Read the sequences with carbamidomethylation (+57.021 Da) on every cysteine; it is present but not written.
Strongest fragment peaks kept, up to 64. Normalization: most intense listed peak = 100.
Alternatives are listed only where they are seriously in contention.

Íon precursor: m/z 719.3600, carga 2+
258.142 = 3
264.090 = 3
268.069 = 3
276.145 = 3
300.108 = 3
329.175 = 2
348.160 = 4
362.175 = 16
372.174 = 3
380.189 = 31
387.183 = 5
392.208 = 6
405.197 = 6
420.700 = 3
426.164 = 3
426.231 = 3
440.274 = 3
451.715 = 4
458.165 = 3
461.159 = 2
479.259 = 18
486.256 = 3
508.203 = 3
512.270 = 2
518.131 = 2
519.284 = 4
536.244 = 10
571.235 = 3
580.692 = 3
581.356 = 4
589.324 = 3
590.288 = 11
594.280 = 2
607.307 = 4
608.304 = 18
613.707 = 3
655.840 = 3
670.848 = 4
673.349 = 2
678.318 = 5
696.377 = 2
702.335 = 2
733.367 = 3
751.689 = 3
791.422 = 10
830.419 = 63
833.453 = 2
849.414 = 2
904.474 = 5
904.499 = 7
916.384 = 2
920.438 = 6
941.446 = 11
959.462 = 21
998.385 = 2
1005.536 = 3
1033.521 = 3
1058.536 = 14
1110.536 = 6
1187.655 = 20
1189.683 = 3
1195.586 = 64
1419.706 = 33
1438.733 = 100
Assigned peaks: y3 at 405.20, y5 at 589.32, y7 at 733.37, y8 at 830.42, y9 at 959.46, y10 at 1058.54, y11 at 1195.59, b3 at 380.19, b4 at 479.26, b5 at 608.30, b8 at 849.41, b9 at 920.44, b10 at 1033.52, y2-H2O at 258.14, y3-H2O at 387.18, y9-H2O at 941.45, b3-H2O at 362.18, b5-H2O at 590.29, b9-H2O++ at 451.72, a10 at 1005.54, IEE internal at 372.17, PGSAI internal at 426.23
Suggested sequence: ELHVEPGSAIEEK
Certainty: 99%
Could also be: nothing close
Modified residues: none
Molecular formula: C62H100N16O23
Calculated mass: 1436.7147 Da
Error: -6.4 ppm
Matched intensity: 51%
Bonds covered: 8 of 12
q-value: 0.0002
Order not shown by the fragments: E1-L2, G7-S8, E11-K13

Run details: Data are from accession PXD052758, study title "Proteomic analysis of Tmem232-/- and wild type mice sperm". The biological source of the sample is Mus musculus. Sample conditions: material: sperm from caudal epididymis; time: 8 weeks old; multiplexed genotypes: Tmem232 knockout and wild type. The digest was prepared with trypsin. The mass spectrometer was timsTOF Pro. Fragments with a clear isotope pattern were recalculated as singly charged ions.